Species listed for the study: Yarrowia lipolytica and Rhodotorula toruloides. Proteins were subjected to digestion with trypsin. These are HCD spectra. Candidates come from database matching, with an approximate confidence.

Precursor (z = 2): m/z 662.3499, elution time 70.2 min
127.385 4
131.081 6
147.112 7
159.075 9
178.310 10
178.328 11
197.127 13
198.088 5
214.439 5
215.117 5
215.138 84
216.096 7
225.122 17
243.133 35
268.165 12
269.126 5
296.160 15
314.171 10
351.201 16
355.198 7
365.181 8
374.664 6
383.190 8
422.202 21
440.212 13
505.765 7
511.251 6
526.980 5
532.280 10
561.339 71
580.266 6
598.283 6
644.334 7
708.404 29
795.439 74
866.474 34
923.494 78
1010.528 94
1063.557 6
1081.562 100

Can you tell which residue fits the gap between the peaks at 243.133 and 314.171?
gap=71.038; residue=alanine (A); residue mass=71.037

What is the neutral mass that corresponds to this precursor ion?
1322.685 Da = 2 × (m/z − 1.00728).

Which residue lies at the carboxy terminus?
Lysine, i.e. K.

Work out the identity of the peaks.
y1 147.112; y3 351.201; y5 561.339; y6 708.404; y7 795.439; y8 866.474; y9 923.494; y10 1010.528; y10(2+) 505.765; y11 1081.562; b2 243.133; b3 314.171; y11-H2O 1063.557; y11-H2O(2+) 532.280; b2-H2O 225.122; b3-H2O 296.160; b4-H2O 383.190; b5-H2O 440.212; b6-H2O 511.251; b7-H2O 598.283; a2 215.138; internal AS-CO 131.081; internal AS 159.075; internal ASG-H2O 198.088; internal ASG 216.096; internal PIG 268.165

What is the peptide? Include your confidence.
ELASGASFPIGFK (0.99)